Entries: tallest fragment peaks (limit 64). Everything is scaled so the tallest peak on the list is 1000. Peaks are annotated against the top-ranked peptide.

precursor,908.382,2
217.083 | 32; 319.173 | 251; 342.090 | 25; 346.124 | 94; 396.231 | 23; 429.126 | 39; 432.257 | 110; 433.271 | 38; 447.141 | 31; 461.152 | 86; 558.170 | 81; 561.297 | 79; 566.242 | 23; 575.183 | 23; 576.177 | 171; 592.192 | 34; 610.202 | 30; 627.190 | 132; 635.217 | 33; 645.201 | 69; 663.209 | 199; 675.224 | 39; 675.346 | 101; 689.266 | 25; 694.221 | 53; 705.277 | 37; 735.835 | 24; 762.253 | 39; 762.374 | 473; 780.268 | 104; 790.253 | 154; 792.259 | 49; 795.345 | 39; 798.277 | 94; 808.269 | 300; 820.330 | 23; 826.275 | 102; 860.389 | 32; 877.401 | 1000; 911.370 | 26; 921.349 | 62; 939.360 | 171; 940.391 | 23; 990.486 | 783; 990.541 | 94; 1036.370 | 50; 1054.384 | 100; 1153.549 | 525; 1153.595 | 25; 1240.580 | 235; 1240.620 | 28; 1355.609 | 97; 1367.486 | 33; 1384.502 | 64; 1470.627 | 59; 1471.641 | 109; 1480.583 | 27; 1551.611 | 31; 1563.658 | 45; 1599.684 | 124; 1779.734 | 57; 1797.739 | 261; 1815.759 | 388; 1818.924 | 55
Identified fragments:
| m/z | ion |
|---|---|
| 217.083 | b2 |
| 319.173 | y3 |
| 346.124 | b3 |
| 432.257 | y4 |
| 461.152 | b4 |
| 558.170 | b5-H2O |
| 561.297 | y5 |
| 576.177 | b5 |
| 635.217 | a6 |
| 645.201 | b6-H2O |
| 663.209 | b6 |
| 675.346 | y6 |
| 762.374 | y7 |
| 798.277 | a7 |
| 808.269 | b7-H2O |
| 826.275 | b7 |
| 877.401 | y8 |
| 921.349 | b8-H2O |
| 939.360 | b8 |
| 990.486 | y9 |
| 1036.370 | b9-H2O |
| 1054.384 | b9 |
| 1153.549 | y10 |
| 1240.580 | y11 |
| 1355.609 | y12 |
| 1367.486 | b12-NH3 |
| 1384.502 | b12 |
| 1470.627 | y13 |
| 1599.684 | y14 |
| 1815.759 | p |
Call: SEEDDSYLDSNEIGSR - 99%
Elemental formula: C72H110N20O35 | Calculated monoisotopic mass: 1814.7442 Da | Explained intensity: 77% | Bond coverage: 12 of 15

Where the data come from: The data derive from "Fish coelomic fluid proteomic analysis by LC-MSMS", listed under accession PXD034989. Proteins were cut into peptides with trypsin. Instrument = timsTOF Pro.